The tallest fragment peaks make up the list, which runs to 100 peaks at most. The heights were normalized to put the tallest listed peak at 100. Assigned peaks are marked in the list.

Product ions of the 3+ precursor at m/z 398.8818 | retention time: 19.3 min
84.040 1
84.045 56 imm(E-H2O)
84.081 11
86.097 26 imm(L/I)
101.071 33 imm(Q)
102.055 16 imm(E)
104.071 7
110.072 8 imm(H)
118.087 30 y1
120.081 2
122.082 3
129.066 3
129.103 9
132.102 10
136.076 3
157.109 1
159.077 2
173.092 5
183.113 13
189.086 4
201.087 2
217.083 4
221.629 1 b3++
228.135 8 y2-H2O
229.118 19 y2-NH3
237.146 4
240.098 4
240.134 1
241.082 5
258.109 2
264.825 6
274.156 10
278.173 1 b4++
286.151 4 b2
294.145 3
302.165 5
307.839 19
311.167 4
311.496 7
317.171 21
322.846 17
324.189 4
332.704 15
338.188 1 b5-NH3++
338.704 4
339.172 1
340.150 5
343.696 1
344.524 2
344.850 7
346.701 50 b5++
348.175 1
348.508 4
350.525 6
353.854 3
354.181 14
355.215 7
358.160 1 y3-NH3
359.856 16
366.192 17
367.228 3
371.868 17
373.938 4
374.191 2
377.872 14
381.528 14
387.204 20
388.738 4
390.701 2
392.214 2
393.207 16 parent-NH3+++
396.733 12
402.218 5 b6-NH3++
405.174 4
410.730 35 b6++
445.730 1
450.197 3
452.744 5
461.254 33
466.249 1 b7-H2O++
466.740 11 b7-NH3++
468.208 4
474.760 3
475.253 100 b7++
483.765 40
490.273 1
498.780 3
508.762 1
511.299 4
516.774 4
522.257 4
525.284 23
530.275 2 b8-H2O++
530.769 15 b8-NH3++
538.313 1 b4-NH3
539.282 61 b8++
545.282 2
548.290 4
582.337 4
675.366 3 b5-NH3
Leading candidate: RERLHQEQV [0.99]
Formula: C49H83N19O16 | Precursor error: -2.5 ppm | Explained intensity: 48% | Cleavages seen: 7 of 8 | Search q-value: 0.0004 | Protein match: Guanylate-binding protein 5 (GBP5, Q96PP8) | Protein's organism: Homo sapiens | Neutral mass: 1193.624 Da

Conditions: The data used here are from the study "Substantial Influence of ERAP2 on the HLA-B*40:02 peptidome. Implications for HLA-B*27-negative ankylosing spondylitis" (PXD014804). Species sampled: Homo sapiens. Conditions of this sample: strain: HMy2.C1R transfected with HLA-B*40:02; material: B lymphoblastoid cells; extract: HLA class I-bound peptides (W6/32 immunoaffinity, acid elution). No digest: the peptides were measured without adding a protease. Mass spectrometer: Q Exactive. Fragmentation method: HCD.